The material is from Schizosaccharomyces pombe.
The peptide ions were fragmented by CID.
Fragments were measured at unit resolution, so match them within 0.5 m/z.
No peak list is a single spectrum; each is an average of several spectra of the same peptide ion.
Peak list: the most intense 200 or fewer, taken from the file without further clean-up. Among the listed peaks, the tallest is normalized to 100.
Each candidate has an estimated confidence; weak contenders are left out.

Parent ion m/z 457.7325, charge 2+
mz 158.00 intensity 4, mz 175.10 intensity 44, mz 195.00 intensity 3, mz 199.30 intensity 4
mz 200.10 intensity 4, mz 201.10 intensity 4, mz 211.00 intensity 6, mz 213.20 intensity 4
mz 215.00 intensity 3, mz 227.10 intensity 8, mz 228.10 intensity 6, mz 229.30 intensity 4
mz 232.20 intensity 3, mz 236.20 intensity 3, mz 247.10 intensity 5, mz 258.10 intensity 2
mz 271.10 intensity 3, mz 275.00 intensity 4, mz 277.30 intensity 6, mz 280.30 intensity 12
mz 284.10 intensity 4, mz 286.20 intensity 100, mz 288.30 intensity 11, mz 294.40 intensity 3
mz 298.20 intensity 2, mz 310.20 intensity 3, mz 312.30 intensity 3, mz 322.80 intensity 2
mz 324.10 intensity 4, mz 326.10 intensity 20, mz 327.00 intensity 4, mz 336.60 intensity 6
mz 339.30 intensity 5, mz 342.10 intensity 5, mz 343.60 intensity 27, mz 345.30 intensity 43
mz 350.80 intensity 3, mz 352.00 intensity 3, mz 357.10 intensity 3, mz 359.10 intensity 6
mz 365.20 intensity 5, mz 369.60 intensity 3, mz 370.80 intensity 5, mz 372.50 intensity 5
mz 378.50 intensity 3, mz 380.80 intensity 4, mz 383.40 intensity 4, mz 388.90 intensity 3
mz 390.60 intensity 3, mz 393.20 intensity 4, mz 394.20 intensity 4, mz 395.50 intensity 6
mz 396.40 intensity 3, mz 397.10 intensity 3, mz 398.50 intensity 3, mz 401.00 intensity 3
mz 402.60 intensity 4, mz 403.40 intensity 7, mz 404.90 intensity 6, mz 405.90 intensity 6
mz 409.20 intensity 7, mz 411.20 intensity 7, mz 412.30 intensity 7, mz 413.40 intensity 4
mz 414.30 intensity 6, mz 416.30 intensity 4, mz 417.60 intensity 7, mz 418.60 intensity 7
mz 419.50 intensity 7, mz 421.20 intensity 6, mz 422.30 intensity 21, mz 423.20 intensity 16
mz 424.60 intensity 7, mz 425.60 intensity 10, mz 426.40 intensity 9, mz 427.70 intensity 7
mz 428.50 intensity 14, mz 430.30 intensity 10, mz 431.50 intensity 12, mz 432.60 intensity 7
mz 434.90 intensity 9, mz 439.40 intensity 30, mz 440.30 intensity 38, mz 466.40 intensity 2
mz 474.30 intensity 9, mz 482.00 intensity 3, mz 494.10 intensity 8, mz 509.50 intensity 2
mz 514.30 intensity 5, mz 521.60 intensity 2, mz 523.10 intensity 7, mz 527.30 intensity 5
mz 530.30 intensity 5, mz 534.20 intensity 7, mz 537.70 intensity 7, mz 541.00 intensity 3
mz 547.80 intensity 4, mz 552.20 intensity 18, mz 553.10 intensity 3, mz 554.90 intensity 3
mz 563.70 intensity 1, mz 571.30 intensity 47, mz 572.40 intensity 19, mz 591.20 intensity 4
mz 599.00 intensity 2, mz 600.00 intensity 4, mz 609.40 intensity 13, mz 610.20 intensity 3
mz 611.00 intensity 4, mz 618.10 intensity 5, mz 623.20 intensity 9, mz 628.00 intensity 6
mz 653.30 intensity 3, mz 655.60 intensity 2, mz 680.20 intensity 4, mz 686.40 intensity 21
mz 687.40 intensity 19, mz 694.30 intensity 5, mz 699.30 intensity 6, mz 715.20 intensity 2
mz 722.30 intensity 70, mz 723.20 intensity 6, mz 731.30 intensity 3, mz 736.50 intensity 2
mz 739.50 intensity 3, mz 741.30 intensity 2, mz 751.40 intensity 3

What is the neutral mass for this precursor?
913.450 Da. Working: subtract the proton mass 1.00728 from the m/z, then multiply by 2.

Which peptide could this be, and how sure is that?
EVDPEGLR - 99%

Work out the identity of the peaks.
175.10 y1, 286.20 y5++, 288.30 y2, 326.10 b3-H2O, 345.30 y3, 474.30 y4, 552.20 b5-H2O, 553.10 b5-H2O isotope, 571.30 y5, 572.40 y5 isotope, 686.40 y6, 722.30 b7-H2O, 723.20 b7-H2O isotope

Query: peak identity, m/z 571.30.
m/z 571.30 is y5: the last 5 residues (PEGLR), charge 1+.

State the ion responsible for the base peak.
Identity of m/z 286.20: y5++ - the last 5 residues (PEGLR), charge 2+.

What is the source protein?
Vacuolar protein sorting-associated protein 1 (vps1, Q9URZ5), residues 209 to 216.